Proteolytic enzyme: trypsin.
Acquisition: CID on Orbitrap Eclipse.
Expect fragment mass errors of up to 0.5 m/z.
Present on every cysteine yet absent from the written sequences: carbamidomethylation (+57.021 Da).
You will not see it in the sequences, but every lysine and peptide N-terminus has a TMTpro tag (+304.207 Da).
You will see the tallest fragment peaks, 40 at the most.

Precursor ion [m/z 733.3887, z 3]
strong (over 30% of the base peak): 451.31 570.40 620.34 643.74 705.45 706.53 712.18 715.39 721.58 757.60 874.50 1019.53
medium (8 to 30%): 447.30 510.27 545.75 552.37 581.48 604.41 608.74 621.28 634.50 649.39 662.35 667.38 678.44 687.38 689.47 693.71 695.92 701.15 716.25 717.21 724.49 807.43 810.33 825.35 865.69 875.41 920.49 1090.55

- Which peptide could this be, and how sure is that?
  * GEEPPPEVFSTGDTK, 99%

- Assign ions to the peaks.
  451.31 [y1 +K], 552.37 [y2 +T], 667.38 [y3 +D], 724.49 [y4 +G], 825.35 [y5 +T], 620.34 [b3 +GEE], 570.40 [b8^2+], 643.74 [b9^2+ +F], 687.38 [b10^2+ +S], 874.50 [b14^2+], 649.39 [y3-H2O], 807.43 [y5-H2O], 678.44 [b10-H2O^2+], 757.60 [b12-H2O^2+], 621.28 [b3 M+1]

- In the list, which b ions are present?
  b3, b8, b9, b10 and b14.